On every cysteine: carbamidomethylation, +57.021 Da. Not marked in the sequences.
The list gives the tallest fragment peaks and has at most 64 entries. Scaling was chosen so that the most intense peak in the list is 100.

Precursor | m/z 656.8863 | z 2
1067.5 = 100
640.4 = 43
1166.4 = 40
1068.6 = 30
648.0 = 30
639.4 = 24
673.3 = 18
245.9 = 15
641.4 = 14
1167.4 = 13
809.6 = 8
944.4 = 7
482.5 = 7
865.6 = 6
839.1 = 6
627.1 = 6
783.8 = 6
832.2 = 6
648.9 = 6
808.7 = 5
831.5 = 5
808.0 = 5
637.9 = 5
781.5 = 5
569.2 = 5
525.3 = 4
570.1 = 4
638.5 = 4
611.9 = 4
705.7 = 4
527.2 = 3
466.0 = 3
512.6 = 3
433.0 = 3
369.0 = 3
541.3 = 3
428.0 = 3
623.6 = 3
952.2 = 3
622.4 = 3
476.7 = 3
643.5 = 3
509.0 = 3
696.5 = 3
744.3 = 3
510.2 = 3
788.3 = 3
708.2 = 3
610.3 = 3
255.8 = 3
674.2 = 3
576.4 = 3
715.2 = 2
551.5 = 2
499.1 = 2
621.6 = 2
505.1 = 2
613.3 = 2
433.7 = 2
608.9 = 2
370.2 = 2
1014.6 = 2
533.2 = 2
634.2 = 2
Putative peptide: RVLLSAPAGSDVK
Conf.: very high, 99%
Modifications: none
Elemental formula: C57H101N17O18
Theoretical neutral mass: 1311.7510 Da
Cleavages seen: 9 of 12
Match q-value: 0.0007
Protein match: Glyceraldehyde-3-phosphate dehydrogenase (C8U37_105161, A0A2T5IN64)
Protein positions: 116-128
Taxon: Trichococcus patagoniensis
Neutral mass: 1311.758 Da
Assignments: {"y2 +VK": 245.9, "y5 +GSD": 505.1, "y6 +A": 576.4, "y7 +P": 673.3, "y8 +A": 744.3, "y10 +LS": 944.4, "b4": 482.5, "b5 +S": 569.2, "b6 +A": 640.4, "b9 +PAG": 865.6, "b11 +SD": 1067.5, "b12 +V": 1166.4, "b6-H2O": 622.4, "a5": 541.3, "prec-H2O^2": 648.0, "b6+i": 641.4, "y7+i": 674.2, "b11+i": 1068.6, "b12+i": 1167.4}

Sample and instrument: organism=Trichococcus patagoniensis. The sample: strain: DSM 18806T; material: cells; treatment: growth at 0 °C; extract: French press lysate, in-gel tryptic digest; fraction: gel slice d. Proteins were cut into peptides with trypsin. Data were collected with CID fragmentation on LTQ Orbitrap. MS2 resolution: low (0.5 m/z tolerance).